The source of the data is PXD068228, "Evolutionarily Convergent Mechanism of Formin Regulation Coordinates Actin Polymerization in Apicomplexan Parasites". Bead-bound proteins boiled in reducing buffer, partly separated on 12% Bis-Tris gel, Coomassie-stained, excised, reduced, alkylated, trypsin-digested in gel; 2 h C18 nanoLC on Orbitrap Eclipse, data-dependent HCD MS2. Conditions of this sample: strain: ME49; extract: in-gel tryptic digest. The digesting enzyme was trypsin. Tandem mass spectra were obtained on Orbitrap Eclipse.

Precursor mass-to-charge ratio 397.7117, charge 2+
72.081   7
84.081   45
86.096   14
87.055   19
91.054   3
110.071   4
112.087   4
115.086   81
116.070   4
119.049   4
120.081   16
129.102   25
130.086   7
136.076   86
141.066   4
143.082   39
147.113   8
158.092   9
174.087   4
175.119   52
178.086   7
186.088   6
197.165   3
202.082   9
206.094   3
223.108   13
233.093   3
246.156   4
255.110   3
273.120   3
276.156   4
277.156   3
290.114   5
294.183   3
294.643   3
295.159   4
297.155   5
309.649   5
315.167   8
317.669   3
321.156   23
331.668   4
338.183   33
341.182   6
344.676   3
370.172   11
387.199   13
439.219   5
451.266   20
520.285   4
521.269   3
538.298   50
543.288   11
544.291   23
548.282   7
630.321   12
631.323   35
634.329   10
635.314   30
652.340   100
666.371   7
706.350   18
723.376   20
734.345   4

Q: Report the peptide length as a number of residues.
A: Peptide length = 7 residues.

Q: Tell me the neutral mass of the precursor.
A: The expression (m/z − 1.00728) × 2 evaluates to 793.409 Da.

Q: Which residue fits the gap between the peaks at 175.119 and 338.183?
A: Delta = 163.064; match: tyrosine (Y) (residue mass 163.063).

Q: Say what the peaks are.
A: y1 175.119; y2 338.183; y3 451.266; y4 538.298; y5 652.340; y6 723.376; b2 143.082; y1-NH3 158.092; y2-NH3 321.156; y4-H2O 520.285; y4-NH3 521.269; y5-H2O 634.329; y5-NH3 635.314; y5-H2O++ 317.669; y6-NH3 706.350; a2 115.086; internal NS-CO 174.087; internal AN 186.088; internal NS 202.082; internal ANS-H2O 255.110; internal ANS 273.120; internal LY 277.156; internal NSL-H2O 297.155; internal NSL 315.167; imm L/I 86.096; imm N 87.055; imm R-NH3 112.087; imm Y 136.076

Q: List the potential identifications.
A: AANSLYR (confident)

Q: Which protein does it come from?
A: Inner membrane complex protein 20 (TGME49_271930, S8EYN9), residues 98 to 104.